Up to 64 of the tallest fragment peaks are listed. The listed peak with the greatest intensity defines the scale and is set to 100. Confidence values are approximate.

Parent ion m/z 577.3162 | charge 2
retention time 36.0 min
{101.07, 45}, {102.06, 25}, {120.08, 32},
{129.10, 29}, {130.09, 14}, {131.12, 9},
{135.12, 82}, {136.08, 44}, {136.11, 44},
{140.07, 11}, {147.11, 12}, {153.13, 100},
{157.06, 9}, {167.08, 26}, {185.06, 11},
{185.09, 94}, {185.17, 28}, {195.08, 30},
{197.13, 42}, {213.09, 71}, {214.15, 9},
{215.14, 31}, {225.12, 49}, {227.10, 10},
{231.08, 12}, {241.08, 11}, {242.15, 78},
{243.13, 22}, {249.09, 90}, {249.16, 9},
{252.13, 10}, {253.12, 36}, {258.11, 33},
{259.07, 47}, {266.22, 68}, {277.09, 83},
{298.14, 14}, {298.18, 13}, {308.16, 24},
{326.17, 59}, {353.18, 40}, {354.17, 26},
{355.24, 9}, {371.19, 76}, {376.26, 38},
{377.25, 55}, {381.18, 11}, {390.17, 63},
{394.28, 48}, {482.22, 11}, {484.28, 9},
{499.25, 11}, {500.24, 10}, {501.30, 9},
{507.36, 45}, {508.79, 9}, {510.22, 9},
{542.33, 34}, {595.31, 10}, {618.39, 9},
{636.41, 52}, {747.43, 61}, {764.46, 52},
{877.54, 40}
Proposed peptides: {"M[Oxidation]EIQEIQLK[Label:13C(6)]": "70%", "M[Oxidation]ELQEIQLK[Label:13C(6)]": "30%"}
Observed mass: 1152.618 Da
Assignments under the best match: y1 (153.13); y2 (266.22); y3 (394.28); y4 (507.36); y5 (636.41); y6 (764.46); y7 (877.54); b2 (277.09); b3 (390.17); y1-H2O (135.12); y1-NH3 (136.11); y3-H2O (376.26); y3-NH3 (377.25); y5-H2O (618.39); y6-NH3 (747.43); b2-CH4SO (213.09); b2-H2O (259.07); b3-CH4SO (326.17); a2 (249.09); int. EIQ-H2O (353.18); int. IQL (355.24); int. EIQ (371.19); int. IQEI (484.28); int. QEIQ (499.25); int. EIQE (500.24); Q immonium (101.07); E immonium (102.06)

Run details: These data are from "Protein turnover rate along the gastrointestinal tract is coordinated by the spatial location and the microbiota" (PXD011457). The sample comes from Mus musculus. Conditions of this sample: treatment: germ-free. Digestion of the proteins employed trypsin. Peptide fragmentation: HCD.